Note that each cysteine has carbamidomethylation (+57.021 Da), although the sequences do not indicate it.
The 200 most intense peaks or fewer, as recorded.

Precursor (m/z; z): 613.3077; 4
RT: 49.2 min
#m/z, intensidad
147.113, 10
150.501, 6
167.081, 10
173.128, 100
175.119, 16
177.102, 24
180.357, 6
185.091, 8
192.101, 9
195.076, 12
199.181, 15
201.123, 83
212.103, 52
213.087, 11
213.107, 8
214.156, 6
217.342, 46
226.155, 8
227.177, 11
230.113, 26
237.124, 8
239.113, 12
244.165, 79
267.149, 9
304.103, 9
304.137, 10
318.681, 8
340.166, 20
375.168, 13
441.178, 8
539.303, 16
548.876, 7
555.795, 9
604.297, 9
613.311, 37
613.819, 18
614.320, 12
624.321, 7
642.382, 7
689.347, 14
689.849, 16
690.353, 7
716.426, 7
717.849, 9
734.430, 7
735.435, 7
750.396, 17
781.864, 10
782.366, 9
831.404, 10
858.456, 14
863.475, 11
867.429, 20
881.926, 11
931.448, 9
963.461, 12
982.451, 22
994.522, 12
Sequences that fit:
1. SLLPNYTVEGERPEDGGPGGLHR (fairly confident, 90%)
PTMs: none
Mass error: +1.3 ppm
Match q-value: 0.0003
Organism: Bos taurus
Measured neutral mass: 2449.202 Da
Order not shown by the fragments: S1-L2, L3-N5, E9-E11, R12-D15, G19-H22
Peaks accounted for: 173.128 is a2, 175.119 is y1, 201.123 is b2, 212.103 is int. GGP, 213.107 is int. GGP M+1, 318.681 is y6²⁺, 375.168 is int. PNY, 539.303 is y5, 624.321 is y12²⁺, 750.396 is y8, 781.864 is y15²⁺, 782.366 is y15²⁺ M+1, 831.404 is y16²⁺, 881.926 is y17²⁺, 963.461 is y18²⁺

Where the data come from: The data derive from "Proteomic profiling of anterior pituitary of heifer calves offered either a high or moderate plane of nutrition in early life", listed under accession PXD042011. Sampled organism(s): Bos taurus. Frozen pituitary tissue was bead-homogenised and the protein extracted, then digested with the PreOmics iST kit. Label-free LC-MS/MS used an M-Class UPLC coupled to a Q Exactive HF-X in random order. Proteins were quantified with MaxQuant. Recorded for this sample: material: anterior pituitary; treatment: high plane of nutrition; time: 21 weeks of age. The peptides result from digestion with trypsin. For these spectra the fragmentation method was HCD.